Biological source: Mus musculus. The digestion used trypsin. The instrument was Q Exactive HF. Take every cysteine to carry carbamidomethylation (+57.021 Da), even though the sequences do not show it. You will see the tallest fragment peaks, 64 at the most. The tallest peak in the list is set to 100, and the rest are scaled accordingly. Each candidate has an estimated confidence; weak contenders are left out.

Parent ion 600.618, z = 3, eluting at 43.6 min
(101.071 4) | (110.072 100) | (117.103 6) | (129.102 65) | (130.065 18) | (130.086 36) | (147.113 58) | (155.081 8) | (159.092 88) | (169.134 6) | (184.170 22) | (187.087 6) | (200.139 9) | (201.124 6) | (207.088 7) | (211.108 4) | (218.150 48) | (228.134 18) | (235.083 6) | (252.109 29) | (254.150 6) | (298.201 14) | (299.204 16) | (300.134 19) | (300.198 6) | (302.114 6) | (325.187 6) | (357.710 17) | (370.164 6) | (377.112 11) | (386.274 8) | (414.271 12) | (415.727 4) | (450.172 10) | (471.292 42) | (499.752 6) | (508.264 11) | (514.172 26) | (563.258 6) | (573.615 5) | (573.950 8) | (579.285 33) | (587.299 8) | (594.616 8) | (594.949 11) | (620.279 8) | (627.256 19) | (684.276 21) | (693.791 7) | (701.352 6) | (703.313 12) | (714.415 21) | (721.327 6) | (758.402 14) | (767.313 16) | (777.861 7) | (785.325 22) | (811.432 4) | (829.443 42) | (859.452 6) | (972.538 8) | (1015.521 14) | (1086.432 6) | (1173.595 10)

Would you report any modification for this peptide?
Yep: oxidation on M3 and deamidation on N10.

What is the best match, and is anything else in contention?
HNM[Oxidation]DIGTWDN[Deamidated]KGPVAK (firm)

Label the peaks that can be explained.
110.072 = imm(H) | 129.102 = y1-H2O | 130.086 = y1-NH3 | 147.113 = y1 | 155.081 = internal GP | 159.092 = imm(W) | 200.139 = y2-H2O | 201.124 = y2-NH3 | 218.150 = y2 | 235.083 = b2-NH3 | 252.109 = b2 | 254.150 = internal GPV | 300.198 = y6(2+) | 302.114 = internal WD | 325.187 = internal GPVA | 357.710 = y7(2+) | 377.112 = internal NM[Oxidation]D | 414.271 = y4 | 450.172 = b4-CH4SO | 471.292 = y5 | 499.752 = y9-NH3(2+) | 508.264 = y9(2+) | 514.172 = b4 | 563.258 = b5-CH4SO | 579.285 = p-CH4SO(3+) | 587.299 = y11(2+) | 594.616 = p-H2O(3+) | 594.949 = p-H2O(3+) 13C | 620.279 = b6-CH4SO | 627.256 = b5 | 684.276 = b6 | 693.791 = b12(2+) | 701.352 = y13(2+) | 714.415 = y7 | 721.327 = b7-CH4SO | 767.313 = b7-H2O | 785.325 = b7 | 811.432 = y8-H2O | 829.443 = y8 | 1015.521 = y9 | 1086.432 = b9 | 1173.595 = y11

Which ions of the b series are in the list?
b2, b4, b5, b6, b7, b9 and b12.